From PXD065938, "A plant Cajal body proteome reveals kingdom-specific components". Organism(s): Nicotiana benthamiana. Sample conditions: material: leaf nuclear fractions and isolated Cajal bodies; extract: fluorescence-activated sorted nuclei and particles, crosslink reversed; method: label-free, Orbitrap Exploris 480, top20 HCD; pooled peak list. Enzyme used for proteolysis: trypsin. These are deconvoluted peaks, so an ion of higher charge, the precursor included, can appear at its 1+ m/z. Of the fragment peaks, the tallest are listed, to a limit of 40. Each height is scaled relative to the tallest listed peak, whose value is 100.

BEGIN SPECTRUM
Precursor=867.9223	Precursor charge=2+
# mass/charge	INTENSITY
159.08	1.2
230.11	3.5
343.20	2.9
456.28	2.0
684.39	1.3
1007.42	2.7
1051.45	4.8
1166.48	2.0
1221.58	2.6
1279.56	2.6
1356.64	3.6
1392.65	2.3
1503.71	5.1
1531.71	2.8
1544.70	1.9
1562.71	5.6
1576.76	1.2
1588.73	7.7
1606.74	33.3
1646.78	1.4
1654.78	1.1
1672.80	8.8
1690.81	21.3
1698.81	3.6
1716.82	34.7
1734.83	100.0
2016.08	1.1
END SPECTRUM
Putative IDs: no confident match
Neutral mass: 1733.830 Da